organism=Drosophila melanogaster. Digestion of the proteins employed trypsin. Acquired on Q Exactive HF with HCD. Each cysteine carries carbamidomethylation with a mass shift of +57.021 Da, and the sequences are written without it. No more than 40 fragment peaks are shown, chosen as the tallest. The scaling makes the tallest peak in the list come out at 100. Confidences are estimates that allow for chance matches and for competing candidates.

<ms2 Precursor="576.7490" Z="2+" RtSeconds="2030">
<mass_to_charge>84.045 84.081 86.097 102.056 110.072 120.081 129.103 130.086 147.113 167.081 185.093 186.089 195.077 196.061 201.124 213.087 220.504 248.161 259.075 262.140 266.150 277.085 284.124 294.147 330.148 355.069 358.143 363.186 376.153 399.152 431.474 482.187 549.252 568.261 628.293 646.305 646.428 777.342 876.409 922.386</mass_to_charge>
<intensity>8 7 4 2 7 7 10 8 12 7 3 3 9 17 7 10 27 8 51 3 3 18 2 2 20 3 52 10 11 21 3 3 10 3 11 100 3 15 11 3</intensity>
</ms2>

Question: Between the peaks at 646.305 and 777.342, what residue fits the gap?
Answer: They sit 131.037 apart, and that matches methionine (M) (residue mass 131.040).

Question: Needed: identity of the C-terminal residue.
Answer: Lysine (K)

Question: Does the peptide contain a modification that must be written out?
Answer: Yes, the following: oxidation on M2.

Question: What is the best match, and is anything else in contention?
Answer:
#1 EM[Oxidation]VMPGEDTK (99%)

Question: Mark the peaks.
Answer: 147.113 (y1); 248.161 (y2); 363.186 (y3); 549.252 (y5); 646.305 (y6); 777.342 (y7); 876.409 (y8); 277.085 (b2); 376.153 (b3); 129.103 (y1-H2O); 130.086 (y1-NH3); 628.293 (y6-H2O); 213.087 (b2-CH4SO); 259.075 (b2-H2O); 358.143 (b3-H2O); 102.056 (a1); 284.124 (internal PGE); 399.152 (internal PGED); 84.045 (immonium E-H2O); 84.081 (immonium K-NH3)